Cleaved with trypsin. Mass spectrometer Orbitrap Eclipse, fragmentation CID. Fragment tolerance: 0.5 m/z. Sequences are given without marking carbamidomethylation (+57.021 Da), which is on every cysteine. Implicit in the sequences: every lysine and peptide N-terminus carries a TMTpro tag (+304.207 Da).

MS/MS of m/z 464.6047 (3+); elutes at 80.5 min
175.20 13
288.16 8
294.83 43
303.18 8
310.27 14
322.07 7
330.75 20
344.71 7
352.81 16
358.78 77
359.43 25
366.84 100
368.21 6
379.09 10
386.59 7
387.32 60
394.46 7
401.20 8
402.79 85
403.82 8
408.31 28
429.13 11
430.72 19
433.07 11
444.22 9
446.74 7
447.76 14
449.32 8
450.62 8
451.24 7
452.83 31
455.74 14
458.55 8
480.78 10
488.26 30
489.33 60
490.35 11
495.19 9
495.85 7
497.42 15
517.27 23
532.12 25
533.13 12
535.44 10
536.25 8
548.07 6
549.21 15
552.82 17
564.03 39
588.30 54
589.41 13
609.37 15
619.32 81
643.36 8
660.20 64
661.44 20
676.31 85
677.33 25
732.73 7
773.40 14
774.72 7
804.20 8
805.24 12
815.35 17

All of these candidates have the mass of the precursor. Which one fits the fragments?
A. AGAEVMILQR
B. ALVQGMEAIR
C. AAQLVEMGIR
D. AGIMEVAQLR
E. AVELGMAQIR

B - ALVQGMEAIR. Matched fragment ions of the b and y series: 6 for A, 12 for B, 5 for C, 4 for D and 4 for E.

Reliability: 0.99
Fragment annotation: 175.20 = y1 | 288.16 = y2 | 488.26 = y4 | 619.32 = y5 | 310.27 = y5++ | 676.31 = y6 | 402.79 = y7++ | 489.33 = b2 | 588.30 = b3 | 773.40 = b5 | 387.32 = b5++ | 517.27 = b7++ | 552.82 = b8++ | 609.37 = b9++ | 458.55 = prec-H2O+++ | 490.35 = b2 iso1 | 589.41 = b3 iso1 | 677.33 = y6 iso1